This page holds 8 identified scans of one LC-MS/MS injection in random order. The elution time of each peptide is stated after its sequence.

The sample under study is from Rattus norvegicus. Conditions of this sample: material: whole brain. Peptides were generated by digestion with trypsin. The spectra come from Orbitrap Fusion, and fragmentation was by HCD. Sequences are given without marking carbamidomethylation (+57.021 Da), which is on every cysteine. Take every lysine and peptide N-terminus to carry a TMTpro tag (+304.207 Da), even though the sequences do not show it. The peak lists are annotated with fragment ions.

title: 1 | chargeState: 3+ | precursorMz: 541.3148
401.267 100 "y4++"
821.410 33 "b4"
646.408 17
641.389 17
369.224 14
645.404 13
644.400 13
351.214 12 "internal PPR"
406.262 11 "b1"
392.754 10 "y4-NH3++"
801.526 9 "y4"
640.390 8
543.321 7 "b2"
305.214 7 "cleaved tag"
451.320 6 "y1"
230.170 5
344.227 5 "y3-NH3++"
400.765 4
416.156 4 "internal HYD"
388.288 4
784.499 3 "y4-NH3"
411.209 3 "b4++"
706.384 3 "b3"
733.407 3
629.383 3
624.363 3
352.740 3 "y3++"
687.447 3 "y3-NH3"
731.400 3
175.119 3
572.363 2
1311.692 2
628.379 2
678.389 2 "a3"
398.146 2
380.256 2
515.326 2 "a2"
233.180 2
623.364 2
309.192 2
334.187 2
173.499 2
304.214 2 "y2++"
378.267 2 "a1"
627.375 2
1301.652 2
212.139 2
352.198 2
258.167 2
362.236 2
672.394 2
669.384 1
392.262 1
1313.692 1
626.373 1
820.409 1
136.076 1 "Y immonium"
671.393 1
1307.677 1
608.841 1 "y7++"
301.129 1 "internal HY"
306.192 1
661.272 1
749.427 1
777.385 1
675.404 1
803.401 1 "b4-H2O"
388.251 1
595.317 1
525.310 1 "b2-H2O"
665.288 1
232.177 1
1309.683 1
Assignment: THYDPPRK [0.99]
Retention time: 20.8 min

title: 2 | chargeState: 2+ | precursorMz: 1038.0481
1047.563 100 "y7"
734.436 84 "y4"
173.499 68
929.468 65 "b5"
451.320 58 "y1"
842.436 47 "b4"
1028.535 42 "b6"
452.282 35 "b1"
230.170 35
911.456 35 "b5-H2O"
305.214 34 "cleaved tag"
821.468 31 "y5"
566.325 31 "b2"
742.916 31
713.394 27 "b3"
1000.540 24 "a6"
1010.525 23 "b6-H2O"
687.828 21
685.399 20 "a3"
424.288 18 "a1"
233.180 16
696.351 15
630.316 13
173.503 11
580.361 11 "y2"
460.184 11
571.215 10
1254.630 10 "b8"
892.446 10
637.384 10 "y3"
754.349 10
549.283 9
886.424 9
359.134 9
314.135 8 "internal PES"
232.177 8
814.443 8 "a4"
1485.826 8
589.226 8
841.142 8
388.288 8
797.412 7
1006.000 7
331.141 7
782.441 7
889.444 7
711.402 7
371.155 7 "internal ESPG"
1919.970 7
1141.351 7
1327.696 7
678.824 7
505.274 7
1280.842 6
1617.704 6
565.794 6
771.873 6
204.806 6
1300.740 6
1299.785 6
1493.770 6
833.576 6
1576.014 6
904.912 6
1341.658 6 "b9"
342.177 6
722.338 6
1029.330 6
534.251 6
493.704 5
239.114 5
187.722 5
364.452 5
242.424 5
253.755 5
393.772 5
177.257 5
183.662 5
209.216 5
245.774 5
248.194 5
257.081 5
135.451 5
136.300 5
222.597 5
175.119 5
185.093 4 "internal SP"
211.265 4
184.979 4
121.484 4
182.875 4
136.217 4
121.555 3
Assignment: FNFESVPESPGEK [0.99]
Retention time: 74.2 min

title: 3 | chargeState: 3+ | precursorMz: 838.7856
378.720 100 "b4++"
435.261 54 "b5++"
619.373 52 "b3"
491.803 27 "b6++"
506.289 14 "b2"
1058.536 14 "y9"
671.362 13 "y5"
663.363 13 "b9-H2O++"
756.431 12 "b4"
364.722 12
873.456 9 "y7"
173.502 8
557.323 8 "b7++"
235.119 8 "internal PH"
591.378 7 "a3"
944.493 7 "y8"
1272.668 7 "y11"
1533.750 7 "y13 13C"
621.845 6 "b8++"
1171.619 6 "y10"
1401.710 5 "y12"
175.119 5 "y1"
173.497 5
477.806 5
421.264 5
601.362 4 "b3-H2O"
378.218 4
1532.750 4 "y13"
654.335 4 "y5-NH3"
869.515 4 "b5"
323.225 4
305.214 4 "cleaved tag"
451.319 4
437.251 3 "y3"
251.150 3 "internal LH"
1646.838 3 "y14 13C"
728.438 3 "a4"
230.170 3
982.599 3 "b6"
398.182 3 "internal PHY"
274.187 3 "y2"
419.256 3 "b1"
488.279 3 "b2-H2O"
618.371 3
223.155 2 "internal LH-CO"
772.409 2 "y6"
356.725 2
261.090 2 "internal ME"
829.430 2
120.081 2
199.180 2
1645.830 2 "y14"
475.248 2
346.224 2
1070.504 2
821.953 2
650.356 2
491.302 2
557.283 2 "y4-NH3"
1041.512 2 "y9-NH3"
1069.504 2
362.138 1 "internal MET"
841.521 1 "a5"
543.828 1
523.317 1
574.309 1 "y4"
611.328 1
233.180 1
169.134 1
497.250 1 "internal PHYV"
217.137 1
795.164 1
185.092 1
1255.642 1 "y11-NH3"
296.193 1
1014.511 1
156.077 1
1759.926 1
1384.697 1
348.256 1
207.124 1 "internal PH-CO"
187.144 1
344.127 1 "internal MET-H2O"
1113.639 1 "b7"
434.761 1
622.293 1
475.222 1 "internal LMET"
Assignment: NSLHLLMETLNATTPHYVR [0.99]
Retention time: 100.1 min

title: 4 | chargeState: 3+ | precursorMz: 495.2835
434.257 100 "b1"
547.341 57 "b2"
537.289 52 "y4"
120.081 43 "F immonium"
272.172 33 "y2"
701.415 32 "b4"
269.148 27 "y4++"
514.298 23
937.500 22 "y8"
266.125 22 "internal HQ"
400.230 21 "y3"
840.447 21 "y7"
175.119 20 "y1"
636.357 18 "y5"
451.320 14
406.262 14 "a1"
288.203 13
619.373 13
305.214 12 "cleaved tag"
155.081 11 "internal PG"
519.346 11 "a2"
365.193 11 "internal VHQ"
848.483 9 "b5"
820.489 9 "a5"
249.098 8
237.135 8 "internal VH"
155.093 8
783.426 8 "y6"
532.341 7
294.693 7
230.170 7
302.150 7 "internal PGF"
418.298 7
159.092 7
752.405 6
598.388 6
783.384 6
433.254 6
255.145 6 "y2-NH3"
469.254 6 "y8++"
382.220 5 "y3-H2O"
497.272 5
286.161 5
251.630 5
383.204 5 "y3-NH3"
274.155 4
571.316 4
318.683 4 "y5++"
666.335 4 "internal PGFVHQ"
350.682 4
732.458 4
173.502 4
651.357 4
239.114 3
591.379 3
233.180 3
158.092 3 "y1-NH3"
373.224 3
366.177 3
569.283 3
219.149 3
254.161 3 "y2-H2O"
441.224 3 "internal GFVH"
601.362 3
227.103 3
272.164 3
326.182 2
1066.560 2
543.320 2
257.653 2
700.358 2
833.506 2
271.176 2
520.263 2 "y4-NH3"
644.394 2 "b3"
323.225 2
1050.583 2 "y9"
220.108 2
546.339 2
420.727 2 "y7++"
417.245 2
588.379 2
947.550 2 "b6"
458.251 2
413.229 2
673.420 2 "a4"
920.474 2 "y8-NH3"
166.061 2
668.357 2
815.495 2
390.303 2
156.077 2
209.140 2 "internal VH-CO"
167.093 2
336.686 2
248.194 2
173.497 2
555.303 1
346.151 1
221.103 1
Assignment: EIPGFVHQPR [0.99]
Retention time: 46.3 min

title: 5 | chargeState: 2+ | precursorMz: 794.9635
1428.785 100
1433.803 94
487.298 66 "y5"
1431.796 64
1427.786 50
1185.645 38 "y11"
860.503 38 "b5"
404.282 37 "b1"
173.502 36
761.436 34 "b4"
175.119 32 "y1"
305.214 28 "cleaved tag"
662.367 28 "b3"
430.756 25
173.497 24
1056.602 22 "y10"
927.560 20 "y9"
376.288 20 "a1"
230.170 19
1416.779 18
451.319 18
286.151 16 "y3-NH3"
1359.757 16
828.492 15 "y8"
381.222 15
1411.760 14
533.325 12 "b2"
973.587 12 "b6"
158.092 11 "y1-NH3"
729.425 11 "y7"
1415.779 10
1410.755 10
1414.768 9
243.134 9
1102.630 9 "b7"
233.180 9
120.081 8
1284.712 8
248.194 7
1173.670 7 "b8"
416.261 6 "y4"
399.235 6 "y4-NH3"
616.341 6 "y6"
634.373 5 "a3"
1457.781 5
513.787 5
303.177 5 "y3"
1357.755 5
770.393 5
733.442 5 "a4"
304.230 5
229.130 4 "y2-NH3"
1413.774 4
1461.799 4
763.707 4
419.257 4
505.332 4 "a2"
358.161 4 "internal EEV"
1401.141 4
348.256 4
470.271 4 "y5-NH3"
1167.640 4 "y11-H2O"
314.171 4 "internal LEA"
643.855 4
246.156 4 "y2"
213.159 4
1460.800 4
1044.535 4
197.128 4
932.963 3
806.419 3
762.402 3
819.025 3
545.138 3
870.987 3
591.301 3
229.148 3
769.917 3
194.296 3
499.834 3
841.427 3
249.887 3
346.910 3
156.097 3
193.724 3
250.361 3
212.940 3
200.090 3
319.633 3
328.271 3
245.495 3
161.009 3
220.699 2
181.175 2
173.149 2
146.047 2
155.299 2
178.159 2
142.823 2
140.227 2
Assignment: VEEVVLEAIGAR [0.99]
Retention time: 97.6 min

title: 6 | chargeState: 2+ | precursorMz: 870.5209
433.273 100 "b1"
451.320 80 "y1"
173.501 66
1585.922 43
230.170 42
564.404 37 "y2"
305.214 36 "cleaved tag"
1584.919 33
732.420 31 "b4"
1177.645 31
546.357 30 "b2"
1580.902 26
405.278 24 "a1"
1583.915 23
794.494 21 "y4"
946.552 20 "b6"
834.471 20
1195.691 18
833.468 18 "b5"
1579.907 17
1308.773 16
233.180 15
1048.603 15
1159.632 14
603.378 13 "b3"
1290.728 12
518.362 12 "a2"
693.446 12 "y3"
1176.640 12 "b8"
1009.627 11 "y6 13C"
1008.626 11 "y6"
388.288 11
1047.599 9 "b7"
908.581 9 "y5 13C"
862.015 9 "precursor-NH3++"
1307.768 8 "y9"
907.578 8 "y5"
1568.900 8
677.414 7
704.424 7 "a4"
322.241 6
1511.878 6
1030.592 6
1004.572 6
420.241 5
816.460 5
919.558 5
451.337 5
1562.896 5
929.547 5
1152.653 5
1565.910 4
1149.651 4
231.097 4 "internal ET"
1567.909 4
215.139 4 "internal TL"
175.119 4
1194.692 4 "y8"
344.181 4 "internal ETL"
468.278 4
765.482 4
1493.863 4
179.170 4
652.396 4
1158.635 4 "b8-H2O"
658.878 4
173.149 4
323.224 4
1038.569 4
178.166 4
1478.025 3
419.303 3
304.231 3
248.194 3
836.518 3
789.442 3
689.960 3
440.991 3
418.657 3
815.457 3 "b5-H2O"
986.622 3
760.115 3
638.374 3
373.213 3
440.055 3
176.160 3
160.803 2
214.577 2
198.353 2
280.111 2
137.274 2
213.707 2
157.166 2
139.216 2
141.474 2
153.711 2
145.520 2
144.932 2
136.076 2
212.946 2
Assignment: QLGETLTELK [0.99]
Retention time: 79.9 min

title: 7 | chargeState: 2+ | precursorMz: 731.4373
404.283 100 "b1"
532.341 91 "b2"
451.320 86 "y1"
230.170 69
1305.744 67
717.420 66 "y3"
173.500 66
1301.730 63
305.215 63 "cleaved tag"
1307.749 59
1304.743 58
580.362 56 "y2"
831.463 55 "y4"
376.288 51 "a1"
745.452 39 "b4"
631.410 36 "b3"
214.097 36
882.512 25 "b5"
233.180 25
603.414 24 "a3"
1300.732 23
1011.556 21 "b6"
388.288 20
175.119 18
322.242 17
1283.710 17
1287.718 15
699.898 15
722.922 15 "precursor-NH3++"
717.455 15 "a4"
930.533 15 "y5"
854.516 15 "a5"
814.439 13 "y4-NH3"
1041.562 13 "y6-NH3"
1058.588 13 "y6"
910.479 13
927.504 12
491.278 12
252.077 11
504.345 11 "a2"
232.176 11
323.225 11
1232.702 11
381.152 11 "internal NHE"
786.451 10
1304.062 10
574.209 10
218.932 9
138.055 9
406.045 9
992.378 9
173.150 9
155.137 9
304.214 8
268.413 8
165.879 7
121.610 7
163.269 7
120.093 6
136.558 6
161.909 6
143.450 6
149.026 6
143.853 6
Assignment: VQVNHEK [0.99]
Retention time: 21.2 min

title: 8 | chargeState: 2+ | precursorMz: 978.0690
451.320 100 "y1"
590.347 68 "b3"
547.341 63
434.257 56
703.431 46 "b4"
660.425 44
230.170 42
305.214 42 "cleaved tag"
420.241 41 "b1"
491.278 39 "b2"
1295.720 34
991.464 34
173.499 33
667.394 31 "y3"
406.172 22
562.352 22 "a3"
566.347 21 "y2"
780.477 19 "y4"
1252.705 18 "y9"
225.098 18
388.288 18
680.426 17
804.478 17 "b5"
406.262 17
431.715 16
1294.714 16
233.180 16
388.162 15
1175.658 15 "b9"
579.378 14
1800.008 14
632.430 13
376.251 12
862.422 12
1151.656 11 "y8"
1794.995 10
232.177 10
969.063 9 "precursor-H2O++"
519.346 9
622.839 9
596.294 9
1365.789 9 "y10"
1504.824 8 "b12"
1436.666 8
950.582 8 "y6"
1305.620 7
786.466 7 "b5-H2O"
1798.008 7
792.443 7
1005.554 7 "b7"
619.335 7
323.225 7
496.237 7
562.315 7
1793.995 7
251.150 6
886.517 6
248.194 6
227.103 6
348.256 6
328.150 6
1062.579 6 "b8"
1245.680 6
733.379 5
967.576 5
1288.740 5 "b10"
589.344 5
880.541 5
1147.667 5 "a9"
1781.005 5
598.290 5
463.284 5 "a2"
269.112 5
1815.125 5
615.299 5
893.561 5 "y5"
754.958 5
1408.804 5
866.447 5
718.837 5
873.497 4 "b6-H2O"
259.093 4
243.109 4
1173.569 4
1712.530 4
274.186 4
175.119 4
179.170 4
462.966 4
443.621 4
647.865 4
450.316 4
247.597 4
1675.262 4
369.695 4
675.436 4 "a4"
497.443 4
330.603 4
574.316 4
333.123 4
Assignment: DAVITSNGLLTDK [0.99]
Retention time: 72.1 min